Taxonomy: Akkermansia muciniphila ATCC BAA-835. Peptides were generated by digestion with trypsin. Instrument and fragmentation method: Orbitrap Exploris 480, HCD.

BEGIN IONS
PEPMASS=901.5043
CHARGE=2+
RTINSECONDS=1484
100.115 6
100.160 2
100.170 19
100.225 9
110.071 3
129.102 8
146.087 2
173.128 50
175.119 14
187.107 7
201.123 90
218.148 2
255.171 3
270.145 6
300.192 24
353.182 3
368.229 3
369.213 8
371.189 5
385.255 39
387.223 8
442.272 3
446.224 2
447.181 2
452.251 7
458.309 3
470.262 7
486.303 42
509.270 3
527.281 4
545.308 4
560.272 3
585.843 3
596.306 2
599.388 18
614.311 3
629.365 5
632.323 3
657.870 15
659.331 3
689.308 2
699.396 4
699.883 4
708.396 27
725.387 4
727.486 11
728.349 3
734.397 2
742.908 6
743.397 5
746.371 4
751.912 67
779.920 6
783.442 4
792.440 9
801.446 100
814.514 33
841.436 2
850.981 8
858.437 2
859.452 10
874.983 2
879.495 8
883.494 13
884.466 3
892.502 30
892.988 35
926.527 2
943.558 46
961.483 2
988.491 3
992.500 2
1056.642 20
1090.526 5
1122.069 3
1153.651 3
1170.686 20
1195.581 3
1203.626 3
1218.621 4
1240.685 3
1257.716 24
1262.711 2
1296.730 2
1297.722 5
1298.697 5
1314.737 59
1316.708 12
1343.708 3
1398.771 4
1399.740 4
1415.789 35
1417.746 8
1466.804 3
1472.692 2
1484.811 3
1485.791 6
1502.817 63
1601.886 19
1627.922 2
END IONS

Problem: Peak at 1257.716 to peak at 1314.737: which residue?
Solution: It works out to 57.021, which fits glycine (G) (residue mass 57.021).

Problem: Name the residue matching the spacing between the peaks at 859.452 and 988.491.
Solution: It works out to 129.039, which fits glutamate (E) (residue mass 129.043).

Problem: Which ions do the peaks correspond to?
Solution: 175.119 -> y1, 385.255 -> y3, 486.303 -> y4, 599.388 -> y5, 727.486 -> y6, 814.514 -> y7, 943.558 -> y8, 1056.642 -> y9, 1170.686 -> y10, 585.843 -> y10²⁺, 1257.716 -> y11, 629.365 -> y11²⁺, 1314.737 -> y12, 657.870 -> y12²⁺, 1415.789 -> y13, 708.396 -> y13²⁺, 1502.817 -> y14, 751.912 -> y14²⁺, 1601.886 -> y15, 801.446 -> y15²⁺, 850.981 -> y16²⁺, 201.123 -> b2, 300.192 -> b3, 387.223 -> b4, 632.323 -> b7, 746.371 -> b8, 859.452 -> b9, 988.491 -> b10, 1203.626 -> b12, 1316.708 -> b13, 1417.746 -> b14, 368.229 -> y3-NH3, 926.527 -> y8-NH3, 1153.651 -> y10-NH3, 1240.685 -> y11-NH3, 1296.730 -> y12-H2O, 1297.722 -> y12-NH3, 1398.771 -> y13-NH3, 699.396 -> y13-H2O²⁺, 699.883 -> y13-NH3²⁺, 1484.811 -> y14-H2O, 1485.791 -> y14-NH3, 742.908 -> y14-H2O²⁺, 743.397 -> y14-NH3²⁺, 792.440 -> y15-H2O²⁺, 369.213 -> b4-H2O, 470.262 -> b5-H2O, 527.281 -> b6-H2O, 614.311 -> b7-H2O, 841.436 -> b9-H2O, 1298.697 -> b13-H2O, 1399.740 -> b14-H2O, 173.128 -> a2, 892.502 -> parent-H2O²⁺, 892.988 -> parent-NH3²⁺, 187.107 -> int VS

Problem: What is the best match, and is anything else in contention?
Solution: TVVSTGSNIESKITPLR
Conf.: 0.99